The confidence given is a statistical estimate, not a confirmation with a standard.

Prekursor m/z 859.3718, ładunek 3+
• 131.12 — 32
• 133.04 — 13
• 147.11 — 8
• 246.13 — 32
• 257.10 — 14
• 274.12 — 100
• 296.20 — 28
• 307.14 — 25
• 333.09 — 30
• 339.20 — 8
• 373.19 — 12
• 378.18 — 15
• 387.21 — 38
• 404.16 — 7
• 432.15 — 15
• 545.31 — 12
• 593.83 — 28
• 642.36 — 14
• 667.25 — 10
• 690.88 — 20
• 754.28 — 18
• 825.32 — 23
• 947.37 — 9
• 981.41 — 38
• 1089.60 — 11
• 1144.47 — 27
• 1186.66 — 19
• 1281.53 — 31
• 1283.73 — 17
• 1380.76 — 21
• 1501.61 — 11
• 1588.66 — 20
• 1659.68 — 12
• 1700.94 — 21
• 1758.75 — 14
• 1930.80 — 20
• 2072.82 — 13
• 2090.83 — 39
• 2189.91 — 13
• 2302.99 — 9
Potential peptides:
* LC(cam)LVC(cam)GDVASGYHYGVASC(cam)EAC(cam)K	0.99
Modifications: carbamidomethylation on C2, carbamidomethylation on C5, carbamidomethylation on C19 and carbamidomethylation on C22; Mass error: -1.1 ppm; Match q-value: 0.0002; Precursor neutral mass: 2575.094 Da; Order not shown by the fragments: L1-C2, G6-D7, G11-Y12, G15-V16, C19-E20
Peak labels: 274.12 b2, 2090.83 y19, 981.41 y9, 387.21 b3, 246.13 a2, 1281.53 y11, 333.09 internal-C(cam)GD, 1144.47 y10, 307.14 y2, 825.32 y7, 1588.66 y14, 1930.80 y18, 754.28 y6, 378.18 y3, 432.15 internal-VC(cam)GD, 1758.75 y16, 133.04 C(cam) immonium, 2072.82 y19-H2O, 2189.91 y20, 373.19 internal-C(cam)LV, 1659.68 y15, 1501.61 y13, 667.25 y5, 2302.99 y21, 147.11 y1, 404.16 y7-H2O²⁺

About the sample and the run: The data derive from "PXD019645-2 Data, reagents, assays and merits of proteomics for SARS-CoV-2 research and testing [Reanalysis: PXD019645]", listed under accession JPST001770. Digestion was done with trypsin. Data acquired on Orbitrap Fusion Lumos.